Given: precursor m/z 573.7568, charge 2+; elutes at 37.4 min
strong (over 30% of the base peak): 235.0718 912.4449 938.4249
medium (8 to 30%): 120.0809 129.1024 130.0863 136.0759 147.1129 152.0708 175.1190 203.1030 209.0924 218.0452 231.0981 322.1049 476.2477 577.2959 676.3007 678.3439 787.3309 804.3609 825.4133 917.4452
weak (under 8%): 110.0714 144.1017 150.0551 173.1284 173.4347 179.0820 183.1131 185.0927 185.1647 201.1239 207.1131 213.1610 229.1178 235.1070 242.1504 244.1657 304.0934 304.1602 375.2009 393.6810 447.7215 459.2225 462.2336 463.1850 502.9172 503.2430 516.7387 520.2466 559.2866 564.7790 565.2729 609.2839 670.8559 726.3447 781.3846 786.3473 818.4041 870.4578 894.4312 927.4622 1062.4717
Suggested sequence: SFSFTADSER (0.90)
Mass error: +0.1 ppm
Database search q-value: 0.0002
Source protein: Arf-GAP with Rho-GAP domain, ANK repeat and PH domain-containing protein 2 (Arap2, Q8BZ05)
Protein positions: 654-663
Protein's organism: Mus musculus
Assigned peaks: {"y1": 175.1190, "y2": 304.1602, "b2": 235.1070, "a2": 207.1131, "imm(F)": 120.0809}

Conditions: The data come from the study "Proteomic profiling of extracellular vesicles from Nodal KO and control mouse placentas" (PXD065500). The sample is from Mus musculus. Recorded for this sample: material: placental extracellular vesicles; time: embryonic day 10.5; extract: size exclusion chromatography EVs, gel band. Proteins were cut into peptides with trypsin. Run on Orbitrap Fusion.